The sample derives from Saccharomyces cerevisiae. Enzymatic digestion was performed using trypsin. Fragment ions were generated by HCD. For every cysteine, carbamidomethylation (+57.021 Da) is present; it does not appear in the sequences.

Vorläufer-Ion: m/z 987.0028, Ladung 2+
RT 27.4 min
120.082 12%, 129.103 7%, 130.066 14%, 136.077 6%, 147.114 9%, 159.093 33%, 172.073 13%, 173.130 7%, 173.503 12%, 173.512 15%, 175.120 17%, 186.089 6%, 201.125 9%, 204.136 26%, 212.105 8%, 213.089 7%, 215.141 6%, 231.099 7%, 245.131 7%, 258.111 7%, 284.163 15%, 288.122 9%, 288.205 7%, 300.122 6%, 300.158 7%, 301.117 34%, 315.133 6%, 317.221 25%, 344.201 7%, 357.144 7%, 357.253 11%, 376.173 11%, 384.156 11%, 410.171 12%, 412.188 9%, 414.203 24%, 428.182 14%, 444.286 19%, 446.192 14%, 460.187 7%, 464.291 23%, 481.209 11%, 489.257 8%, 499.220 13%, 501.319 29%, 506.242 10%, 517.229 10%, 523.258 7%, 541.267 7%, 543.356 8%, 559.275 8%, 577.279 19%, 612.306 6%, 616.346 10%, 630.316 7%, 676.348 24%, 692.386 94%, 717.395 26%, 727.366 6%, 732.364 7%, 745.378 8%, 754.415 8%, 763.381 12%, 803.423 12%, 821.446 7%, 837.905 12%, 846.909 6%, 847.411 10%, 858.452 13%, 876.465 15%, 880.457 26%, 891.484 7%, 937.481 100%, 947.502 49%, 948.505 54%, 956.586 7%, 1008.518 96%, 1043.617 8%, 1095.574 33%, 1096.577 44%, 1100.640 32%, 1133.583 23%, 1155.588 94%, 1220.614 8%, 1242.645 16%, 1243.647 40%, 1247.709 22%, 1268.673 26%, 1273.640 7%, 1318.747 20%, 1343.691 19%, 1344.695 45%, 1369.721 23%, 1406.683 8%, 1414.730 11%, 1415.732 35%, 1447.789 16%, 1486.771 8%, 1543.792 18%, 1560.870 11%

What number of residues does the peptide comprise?
Its length is 19 residues.

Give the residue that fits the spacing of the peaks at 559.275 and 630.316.
The spacing comes out at 71.041. That corresponds to alanine (A), residue mass 71.037.

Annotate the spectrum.
147.11 y1 +K
204.14 y2 +G
317.22 y3 +L
464.29 y4 +F
692.39 y6 +PM
891.48 y8 +AQ
948.51 y9 +G
1095.57 y10 +F
1242.65 y11 +F
1343.69 y12 +T
1414.73 y13 +A
201.13 b2 +IS
559.28 b6
630.32 b7 +A
129.10 y1-H2O
803.42 y7-NH3
763.38 y15-NH3^2
284.16 b3-H2O
541.27 b6-H2O
612.31 b7-H2O
173.13 a2
258.11 int EGA
288.12 int TEG
376.17 int PMF
489.26 int PMFL
120.08 imm(F)
1096.58 y10+i

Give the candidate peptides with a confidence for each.
ISTEGAATFFGAQPMFLGK
Confidence: 0.99
Alternative assignments: none found
Probably co-isolated: NGELLEAFGSGTAAIVSPIK [z=2] - b2 172.07, b3 301.12, y3 357.25, b4 414.20, y4 444.29, y5 543.36, b7 727.37, y10 956.59, y11 1043.62, y12 1100.64, y13 1247.71, y14 1318.75, y15 1447.79, y16 1560.87